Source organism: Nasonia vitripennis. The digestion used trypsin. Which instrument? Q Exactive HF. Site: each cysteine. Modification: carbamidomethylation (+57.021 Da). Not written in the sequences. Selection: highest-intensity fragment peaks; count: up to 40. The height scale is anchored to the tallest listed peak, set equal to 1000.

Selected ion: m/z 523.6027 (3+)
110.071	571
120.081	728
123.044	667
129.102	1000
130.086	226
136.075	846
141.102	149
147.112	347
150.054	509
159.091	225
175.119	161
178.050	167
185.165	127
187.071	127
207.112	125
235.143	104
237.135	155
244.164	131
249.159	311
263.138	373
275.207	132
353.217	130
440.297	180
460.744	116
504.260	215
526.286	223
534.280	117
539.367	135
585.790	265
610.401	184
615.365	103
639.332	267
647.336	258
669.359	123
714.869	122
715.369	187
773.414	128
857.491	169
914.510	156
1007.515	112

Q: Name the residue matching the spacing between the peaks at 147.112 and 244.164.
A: The gap is 97.052, which matches proline (P), residue mass 97.053.

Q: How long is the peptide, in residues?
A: The peptide is 14 residues long.

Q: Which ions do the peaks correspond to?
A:
  147.11 y1 +K
  244.16 y2 +P
  773.41 y7
  460.74 y8^2 +F
  1007.52 y9 +S
  504.26 y9^2
  585.79 y10^2 +Y
  187.07 b2 +EG
  129.10 y1-H2O
  130.09 y1-NH3
  120.08 imm F
  136.08 imm Y

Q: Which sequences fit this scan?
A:
- EGLVYSFNGEKTPK: very high, 99%